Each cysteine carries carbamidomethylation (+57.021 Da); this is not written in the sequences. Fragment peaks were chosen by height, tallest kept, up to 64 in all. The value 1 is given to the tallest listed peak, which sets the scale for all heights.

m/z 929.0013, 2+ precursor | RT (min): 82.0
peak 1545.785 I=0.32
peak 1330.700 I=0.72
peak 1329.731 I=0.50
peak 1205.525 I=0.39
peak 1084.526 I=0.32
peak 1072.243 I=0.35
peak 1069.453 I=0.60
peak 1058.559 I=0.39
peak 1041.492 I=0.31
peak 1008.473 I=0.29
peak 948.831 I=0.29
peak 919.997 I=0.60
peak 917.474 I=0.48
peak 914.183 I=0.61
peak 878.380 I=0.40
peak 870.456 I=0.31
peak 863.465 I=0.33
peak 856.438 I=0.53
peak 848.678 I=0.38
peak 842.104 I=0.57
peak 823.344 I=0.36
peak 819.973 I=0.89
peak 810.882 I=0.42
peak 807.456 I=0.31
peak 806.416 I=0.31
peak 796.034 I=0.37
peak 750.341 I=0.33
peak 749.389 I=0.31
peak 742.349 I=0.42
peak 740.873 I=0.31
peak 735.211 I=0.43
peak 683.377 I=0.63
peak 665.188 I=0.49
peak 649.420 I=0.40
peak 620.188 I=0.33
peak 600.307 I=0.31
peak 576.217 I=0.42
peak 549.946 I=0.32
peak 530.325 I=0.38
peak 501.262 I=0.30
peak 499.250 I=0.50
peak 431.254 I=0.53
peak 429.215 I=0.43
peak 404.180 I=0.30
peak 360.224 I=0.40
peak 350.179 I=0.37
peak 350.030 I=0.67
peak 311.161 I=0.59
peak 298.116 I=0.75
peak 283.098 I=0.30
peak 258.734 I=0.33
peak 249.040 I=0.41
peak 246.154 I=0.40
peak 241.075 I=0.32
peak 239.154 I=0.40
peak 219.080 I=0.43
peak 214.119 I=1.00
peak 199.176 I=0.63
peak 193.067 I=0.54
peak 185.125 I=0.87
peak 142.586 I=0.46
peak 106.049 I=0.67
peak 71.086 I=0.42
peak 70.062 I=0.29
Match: MSPLVSALHLYDVANVK
Estimated confidence: confident, 99%
Runners-up: none in contention
Modifications: none | Share of listed intensity explained: 20% | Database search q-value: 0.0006 | Protein: Malate dehydrogenase (L484_015952, W9QNR6) | Precursor neutral mass: 1855.988 Da
Marked peaks: imm. P (70.062) | b2 (219.080) | y3 (360.224) | b4 (429.215) | y4 (431.254) | y5 (530.325) | b14^2 (749.389) | b15^2 (806.416) | y15^2 (819.973) | y16^2 (863.465) | p-H2O^2 (919.997) | y9 (1058.559) | y12 (1329.731)

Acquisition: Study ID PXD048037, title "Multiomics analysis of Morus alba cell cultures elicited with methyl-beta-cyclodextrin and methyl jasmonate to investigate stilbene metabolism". The sample originates from Morus alba. Recorded for this sample: material: suspension culture cells; extract: total protein, phenol extraction, tryptic digest. Digestion enzyme: trypsin. These are CID spectra acquired on 6550 iFunnel Q-TOF LC/MS.